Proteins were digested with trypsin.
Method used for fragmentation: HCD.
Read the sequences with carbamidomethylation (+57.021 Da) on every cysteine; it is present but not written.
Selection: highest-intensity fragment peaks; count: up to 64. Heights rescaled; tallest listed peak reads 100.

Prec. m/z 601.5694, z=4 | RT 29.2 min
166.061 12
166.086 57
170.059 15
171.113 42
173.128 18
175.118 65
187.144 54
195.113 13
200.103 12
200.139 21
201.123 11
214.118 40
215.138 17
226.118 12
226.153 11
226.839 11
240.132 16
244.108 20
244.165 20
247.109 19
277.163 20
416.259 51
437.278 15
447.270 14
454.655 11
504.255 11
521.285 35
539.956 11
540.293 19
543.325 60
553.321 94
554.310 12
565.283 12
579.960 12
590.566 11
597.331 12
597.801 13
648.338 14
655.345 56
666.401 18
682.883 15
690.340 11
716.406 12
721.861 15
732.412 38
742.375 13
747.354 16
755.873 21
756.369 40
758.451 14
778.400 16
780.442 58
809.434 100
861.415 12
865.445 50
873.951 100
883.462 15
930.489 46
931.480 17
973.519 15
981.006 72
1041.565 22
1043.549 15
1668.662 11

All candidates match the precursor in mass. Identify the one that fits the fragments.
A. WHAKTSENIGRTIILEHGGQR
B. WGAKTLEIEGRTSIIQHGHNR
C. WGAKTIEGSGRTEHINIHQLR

C, that is, WGAKTIEGSGRTEHINIHQLR. Matched ions (b and y): 1 for A, 7 for B and 16 for C.

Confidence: 0.99
Peak annotations: 175.118 (y1), 187.144 (int TI-CO), 200.139 (int AK), 215.138 (int TI), 244.108 (b2), 277.163 (y4(2+)), 416.259 (y3), 447.270 (y7(2+)), 504.255 (b14(3+)), 539.956 (y14(3+)), 540.293 (y14(3+) 13C), 553.321 (y4), 579.960 (b16(3+)), 666.401 (y5), 747.354 (b14-NH3(2+)), 755.873 (b14(2+)), 780.442 (y6), 809.434 (y14(2+)), 865.445 (y15-NH3(2+)), 873.951 (y15(2+)), 930.489 (y16(2+)), 981.006 (y17(2+))